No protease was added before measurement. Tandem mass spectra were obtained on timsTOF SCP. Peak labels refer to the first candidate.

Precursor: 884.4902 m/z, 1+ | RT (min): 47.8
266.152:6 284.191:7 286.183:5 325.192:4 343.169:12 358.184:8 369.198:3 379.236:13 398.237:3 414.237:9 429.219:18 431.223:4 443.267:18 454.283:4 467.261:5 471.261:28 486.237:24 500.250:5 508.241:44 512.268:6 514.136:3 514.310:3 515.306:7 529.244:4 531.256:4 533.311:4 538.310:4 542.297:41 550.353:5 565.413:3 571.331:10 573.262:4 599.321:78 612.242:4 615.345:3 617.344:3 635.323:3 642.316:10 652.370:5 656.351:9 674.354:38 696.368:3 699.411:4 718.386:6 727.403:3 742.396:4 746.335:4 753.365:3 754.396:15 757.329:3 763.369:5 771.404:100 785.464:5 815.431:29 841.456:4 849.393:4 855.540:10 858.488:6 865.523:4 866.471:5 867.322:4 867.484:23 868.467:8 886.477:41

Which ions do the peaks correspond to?
- y8, 771.404
- b6, 599.321
- b5, 542.297
- y7, 674.354
- b4, 471.261
- internal PPYAG, 486.237
- a4, 443.267
- internal PPYA, 429.219
- a6, 571.331
- y5, 414.237
- precursor-H2O, 866.471
- y3, 286.183
- y4-H2O, 325.192
- a5, 514.310
- b7, 696.368

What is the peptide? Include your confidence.
  LPPYAGPGL (almost certain)

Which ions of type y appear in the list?
y3, y5, y7 and y8.

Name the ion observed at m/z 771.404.
m/z 771.404 corresponds to y8, i.e. the last 8 residues (PPYAGPGL), charge 1+.

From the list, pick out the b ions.
b4, b5, b6 and b7.